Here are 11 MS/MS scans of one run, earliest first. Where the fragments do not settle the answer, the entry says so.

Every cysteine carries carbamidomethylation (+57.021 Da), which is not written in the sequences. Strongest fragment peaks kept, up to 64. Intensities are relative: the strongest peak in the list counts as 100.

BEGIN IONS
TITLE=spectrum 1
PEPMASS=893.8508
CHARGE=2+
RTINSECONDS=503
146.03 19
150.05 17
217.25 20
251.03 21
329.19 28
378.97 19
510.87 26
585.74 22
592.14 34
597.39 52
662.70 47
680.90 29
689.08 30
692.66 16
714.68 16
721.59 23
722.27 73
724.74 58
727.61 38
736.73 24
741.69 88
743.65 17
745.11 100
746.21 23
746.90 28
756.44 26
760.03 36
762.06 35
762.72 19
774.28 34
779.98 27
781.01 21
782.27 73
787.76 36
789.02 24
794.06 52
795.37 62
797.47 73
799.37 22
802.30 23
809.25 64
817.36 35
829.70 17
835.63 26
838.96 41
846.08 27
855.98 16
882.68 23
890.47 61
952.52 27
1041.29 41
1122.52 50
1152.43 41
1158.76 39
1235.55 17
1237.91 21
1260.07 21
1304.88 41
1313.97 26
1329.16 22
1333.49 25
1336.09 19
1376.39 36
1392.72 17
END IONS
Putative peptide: ISM[Oxidation]PSCQDQDDM[Oxidation]AEK [0.60]
Peak identities: 794.06 [y13(2+)], 329.19 [y3-H2O], 802.30 [b7-H2O]

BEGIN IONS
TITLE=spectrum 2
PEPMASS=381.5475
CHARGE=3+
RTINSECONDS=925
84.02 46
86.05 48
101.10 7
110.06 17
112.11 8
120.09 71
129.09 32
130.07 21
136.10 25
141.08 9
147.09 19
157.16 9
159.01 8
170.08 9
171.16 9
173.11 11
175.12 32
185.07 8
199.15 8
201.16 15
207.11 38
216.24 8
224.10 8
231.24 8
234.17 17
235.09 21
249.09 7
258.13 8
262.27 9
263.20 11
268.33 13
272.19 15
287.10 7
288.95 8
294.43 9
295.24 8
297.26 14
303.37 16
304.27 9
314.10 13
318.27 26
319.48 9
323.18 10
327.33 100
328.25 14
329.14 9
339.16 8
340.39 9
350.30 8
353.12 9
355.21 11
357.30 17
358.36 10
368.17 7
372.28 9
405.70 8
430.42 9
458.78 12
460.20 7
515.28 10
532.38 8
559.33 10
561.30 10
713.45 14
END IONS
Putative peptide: QAVAKGQSTPR [0.65]; alternatively QRDDILINR [0.05]
Peak identities under the best match: 175.12 [y1], 272.19 [y2], 355.21 [y3-H2O], 323.18 [y6(2+)], 339.16 [y10(3+)], 101.10 [a1], 460.20 [y4]

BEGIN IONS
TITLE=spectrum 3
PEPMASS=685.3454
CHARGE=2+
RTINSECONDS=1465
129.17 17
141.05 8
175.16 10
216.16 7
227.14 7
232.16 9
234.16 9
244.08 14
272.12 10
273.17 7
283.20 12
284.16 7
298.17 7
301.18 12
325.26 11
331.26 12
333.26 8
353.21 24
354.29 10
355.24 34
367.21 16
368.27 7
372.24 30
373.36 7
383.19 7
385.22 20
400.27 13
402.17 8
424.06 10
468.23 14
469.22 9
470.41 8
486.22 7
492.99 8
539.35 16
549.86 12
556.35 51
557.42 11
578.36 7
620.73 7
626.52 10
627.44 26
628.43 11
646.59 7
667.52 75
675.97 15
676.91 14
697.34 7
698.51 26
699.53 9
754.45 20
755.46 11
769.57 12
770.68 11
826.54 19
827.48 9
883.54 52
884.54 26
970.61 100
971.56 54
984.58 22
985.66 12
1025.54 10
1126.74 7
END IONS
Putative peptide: DAQAERAAAANGPK [0.98]
Mods: none; Chemical formula: C55H92N20O21; Matched intensity: 15%; Residues whose order the peaks leave open: D1-A4, E5-A9, A10-N11, P13-K14
Peak identities: 984.58 [y10], 129.17 [y1-H2O], 539.35 [y6-H2O], 244.08 [y2], 468.23 [y5-H2O], 283.20 [y3-H2O], 301.18 [y3], 985.66 [y10+i], 492.99 [y10(2+)], 298.17 [b3-NH3], 486.22 [y5], 227.14 [y2-NH3], 1126.74 [b12]

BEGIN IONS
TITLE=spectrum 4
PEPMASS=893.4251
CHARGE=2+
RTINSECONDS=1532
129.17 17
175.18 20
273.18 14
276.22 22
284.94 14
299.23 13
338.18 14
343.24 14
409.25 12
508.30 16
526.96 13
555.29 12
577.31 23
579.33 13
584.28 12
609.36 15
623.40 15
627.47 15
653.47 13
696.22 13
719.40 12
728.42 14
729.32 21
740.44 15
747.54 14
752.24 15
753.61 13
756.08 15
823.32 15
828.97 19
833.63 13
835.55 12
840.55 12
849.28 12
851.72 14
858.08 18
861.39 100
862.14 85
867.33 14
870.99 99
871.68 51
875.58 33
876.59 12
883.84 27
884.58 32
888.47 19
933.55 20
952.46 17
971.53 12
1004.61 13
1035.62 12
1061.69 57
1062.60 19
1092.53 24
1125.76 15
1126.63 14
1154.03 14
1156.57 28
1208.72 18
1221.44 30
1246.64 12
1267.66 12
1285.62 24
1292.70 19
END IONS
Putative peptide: SEDGSGKGAAM[Oxidation]VTAVAYR [0.90]
Mods: oxidation on M11; Chemical formula: C73H120N22O28S; Matched intensity: 12%; Residues whose order the peaks leave open: S1-G6, G8-T13
Peak identities: 884.58 [p-H2O(2+)], 175.18 [y1], 1292.70 [y13-H2O], 508.30 [y4], 1125.76 [y11], 627.47 [y12(2+)], 1126.63 [y11+i], 338.18 [y2], 579.33 [y5], 409.25 [y3]

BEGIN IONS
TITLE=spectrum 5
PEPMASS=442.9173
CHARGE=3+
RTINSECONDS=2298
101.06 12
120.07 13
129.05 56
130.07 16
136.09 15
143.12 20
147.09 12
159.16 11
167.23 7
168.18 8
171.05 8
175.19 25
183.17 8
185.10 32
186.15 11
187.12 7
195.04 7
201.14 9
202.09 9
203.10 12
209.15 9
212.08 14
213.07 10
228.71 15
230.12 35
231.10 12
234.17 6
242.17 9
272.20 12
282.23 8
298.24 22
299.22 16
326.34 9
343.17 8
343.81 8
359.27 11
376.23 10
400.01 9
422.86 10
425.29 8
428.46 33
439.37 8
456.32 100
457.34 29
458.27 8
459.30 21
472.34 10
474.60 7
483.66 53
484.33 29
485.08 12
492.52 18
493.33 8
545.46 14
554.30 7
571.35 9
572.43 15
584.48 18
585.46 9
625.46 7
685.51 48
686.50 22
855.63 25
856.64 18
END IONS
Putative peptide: SPSALSPTQVAIR [0.80]
Peak identities: 456.32 [b5], 230.12 [y4(2+)], 185.10 [b2], 457.34 [b5+i], 175.19 [y1], 272.20 [b3 or b6(2+)], 359.27 [y3], 343.17 [b4], 167.23 [b2-H2O]

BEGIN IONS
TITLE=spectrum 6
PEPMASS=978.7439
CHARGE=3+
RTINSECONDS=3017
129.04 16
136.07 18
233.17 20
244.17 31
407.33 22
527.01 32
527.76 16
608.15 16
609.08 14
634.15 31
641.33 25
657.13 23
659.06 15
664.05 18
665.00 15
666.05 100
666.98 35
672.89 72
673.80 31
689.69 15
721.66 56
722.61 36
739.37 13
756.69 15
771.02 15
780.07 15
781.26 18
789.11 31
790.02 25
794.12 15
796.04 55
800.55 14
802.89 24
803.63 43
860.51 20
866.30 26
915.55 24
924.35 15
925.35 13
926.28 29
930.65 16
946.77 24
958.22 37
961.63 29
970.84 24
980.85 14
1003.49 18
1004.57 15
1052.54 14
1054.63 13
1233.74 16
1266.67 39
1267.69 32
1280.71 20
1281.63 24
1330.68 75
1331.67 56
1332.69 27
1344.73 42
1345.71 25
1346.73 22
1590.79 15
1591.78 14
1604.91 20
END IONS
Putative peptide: KYNM[Oxidation]RVEDYEPYPDDGM[Oxidation]GYGDYPK [0.90]
Mods: oxidation on M4 and oxidation on M17; Chemical formula: C129H180N30O45S2; Matched intensity: 45%; Residues whose order the peaks leave open: K1-D8, G16-D21, P23-K24
Peak identities: 666.05 [y12(2+)], 1330.68 [y12], 672.89 [b10(2+)], 721.66 [b11(2+)], 1331.67 [y12+i], 796.04 [y14(2+)], 1344.73 [b10], 527.01 [b8(2+)], 244.17 [y2], 1345.71 [b10+i], 802.89 [b12(2+)], 407.33 [y3], 1604.91 [b12], 860.51 [y15(2+)], 1003.49 [y9], 136.07 [immonium Y], 664.05 [b16(3+) or b10-H2O(2+)], 1233.74 [y11], 1590.79 [y14], 794.12 [b12-H2O(2+)], 1591.78 [y14+i], 1052.54 [b8]

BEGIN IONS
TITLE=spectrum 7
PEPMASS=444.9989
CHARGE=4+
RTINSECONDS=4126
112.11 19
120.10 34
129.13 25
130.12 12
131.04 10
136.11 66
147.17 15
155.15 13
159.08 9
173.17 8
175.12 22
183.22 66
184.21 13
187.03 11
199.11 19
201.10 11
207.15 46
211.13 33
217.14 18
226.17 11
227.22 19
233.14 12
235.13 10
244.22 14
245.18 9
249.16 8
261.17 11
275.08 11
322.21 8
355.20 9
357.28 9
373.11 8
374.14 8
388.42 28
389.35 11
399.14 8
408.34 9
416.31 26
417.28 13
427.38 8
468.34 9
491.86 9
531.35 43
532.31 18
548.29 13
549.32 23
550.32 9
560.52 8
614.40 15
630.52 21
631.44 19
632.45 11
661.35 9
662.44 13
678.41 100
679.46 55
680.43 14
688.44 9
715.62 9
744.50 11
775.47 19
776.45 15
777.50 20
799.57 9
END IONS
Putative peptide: AYIDKEIEALQDKIK [0.99]
Mods: none; Chemical formula: C80H133N19O26; Matched intensity: 20%; Residues whose order the peaks leave open: A1-Y2, D4-A9, L10-D12, K13-I14
Peak identities: 136.11 [immonium Y], 207.15 [a2], 388.42 [y3], 129.13 [y1-H2O], 217.14 [b2-H2O], 147.17 [y1], 744.50 [y6], 235.13 [b2], 715.62 [y12(2+)], 408.34 [y7(2+) or b7-H2O(2+)]

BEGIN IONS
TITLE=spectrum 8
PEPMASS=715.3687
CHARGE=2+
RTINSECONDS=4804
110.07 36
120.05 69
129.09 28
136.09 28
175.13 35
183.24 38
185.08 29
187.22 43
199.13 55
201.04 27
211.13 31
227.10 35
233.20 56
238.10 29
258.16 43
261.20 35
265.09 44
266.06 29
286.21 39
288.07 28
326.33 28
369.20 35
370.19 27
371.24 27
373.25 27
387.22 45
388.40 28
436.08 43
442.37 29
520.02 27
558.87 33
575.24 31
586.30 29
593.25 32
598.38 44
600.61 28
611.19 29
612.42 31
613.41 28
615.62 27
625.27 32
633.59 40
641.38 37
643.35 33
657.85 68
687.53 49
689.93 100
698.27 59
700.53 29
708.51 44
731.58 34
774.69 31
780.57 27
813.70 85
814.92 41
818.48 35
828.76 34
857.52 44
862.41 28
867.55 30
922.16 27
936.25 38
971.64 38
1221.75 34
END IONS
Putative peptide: DAM[Oxidation]PKMQIGAPVR [0.60]; alternatively DAMPKM[Oxidation]QIGAPVR [0.40]
Peak identities under the best match: 657.85 [y12(2+)], 187.22 [b2], 175.13 [y1], 818.48 [b7], 612.42 [y6], 442.37 [y4], 371.24 [y3]

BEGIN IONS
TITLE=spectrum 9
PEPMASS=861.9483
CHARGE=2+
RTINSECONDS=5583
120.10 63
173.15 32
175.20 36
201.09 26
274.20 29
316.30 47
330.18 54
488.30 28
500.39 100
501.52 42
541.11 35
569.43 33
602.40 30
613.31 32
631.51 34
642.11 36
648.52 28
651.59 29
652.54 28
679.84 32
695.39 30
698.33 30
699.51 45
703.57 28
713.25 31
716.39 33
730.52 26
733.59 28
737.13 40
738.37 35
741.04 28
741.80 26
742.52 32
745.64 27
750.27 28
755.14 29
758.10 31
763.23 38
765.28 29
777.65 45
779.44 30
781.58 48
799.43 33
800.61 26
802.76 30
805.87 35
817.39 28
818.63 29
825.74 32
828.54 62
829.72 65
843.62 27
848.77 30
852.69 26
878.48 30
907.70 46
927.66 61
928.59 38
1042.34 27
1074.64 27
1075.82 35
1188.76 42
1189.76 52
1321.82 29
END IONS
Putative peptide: GEKGEPGLRGEIGNPGR [0.90]; alternatively SIDAFNFVSQLPEVR via the M+1 peak [0.05]
Mods: none; Chemical formula: C71H119N25O25; Matched intensity: 12%; Residues whose order the peaks leave open: G1-R9, G13-G16
Peak identities under the best match: 500.39 [y5], 501.52 [y5+i], 175.20 [y1], 799.43 [y8], 613.31 [y6], 742.52 [y7]

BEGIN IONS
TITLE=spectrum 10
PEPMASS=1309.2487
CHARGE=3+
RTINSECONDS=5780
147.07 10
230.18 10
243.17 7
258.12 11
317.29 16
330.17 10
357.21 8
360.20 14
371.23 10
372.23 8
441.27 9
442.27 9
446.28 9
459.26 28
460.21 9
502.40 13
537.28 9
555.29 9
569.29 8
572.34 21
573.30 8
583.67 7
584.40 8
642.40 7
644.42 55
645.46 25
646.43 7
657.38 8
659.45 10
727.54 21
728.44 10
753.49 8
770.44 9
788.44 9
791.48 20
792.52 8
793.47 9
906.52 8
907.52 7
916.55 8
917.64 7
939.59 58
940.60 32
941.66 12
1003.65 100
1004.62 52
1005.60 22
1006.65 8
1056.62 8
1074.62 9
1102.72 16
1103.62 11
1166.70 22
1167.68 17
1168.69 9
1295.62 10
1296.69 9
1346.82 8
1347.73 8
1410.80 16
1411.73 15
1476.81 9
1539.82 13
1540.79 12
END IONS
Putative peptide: SNQELSEQGTSFSQTCLTQFLEDEYPDM[Oxidation]PTEGIK [0.99]
Mods: oxidation on M28; Chemical formula: C166H253N41O65S2; Matched intensity: 63%; Residues whose order the peaks leave open: S1-Q3, G9-T10, S11-L21, P29-T30, G32-I33
Peak identities: 1003.65 [y9], 644.42 [y6], 1004.62 [y9+i], 459.26 [b4], 645.46 [y6+i], 1166.70 [y10], 572.34 [b5], 791.48 [y7], 1167.68 [y10+i], 317.29 [y3], 1410.80 [y12], 1411.73 [y12+i], 1539.82 [y13], 502.40 [y9(2+)], 1540.79 [y13+i], 330.17 [b3], 230.18 [b4(2+)], 1295.62 [y11], 659.45 [b6], 147.07 [y1], 770.44 [b7-H2O or y13(2+)], 446.28 [y4], 1296.69 [y11+i], 460.21 [b4+i], 1074.62 [b10], 555.29 [b5-NH3], 788.44 [b7], 442.27 [b4-NH3], 441.27 [b4-H2O], 916.55 [b8], 573.30 [b5+i], 792.52 [y7+i], 906.52 [y8], 1056.62 [b10-H2O], 243.17 [y2-NH3], 642.40 [b6-NH3]

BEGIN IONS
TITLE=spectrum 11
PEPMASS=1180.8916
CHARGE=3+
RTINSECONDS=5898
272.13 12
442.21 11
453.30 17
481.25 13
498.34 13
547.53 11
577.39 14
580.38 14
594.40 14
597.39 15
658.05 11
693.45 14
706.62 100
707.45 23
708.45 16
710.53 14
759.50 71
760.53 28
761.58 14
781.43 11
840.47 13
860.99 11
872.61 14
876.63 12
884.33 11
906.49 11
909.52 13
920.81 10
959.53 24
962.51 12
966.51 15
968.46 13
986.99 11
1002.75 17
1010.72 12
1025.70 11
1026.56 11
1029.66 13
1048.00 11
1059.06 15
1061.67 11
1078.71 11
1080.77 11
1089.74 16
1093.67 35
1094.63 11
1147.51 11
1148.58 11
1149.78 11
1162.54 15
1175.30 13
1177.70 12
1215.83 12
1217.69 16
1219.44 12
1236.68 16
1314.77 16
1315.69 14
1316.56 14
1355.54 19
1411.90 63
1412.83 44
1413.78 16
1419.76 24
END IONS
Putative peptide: GNVQVVLPFM[Oxidation]TQCYSDSADPPEESIPLCTLR via the M+1 peak [0.90]
Mods: oxidation on M10; Chemical formula: C152H239N39O52S3; Matched intensity: 43%; Residues whose order the peaks leave open: G1-V5, P8-C13, Y14-D19, P26-R31
Peak identities: 706.62 [y12(2+)], 759.50 [y6], 1411.90 [y12], 1412.83 [y12+i], 760.53 [y6+i], 959.53 [y8], 1217.69 [y10], 1314.77 [y11], 597.39 [b6], 1315.69 [y11+i], 710.53 [b7], 693.45 [b7-NH3], 580.38 [b6-NH3], 872.61 [y7], 498.34 [b5], 658.05 [y11(2+)], 1025.70 [y18(2+)]

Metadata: Proteolysis was carried out with trypsin. Instrument used: Orbitrap Eclipse. Expect fragment mass errors of up to 0.5 m/z.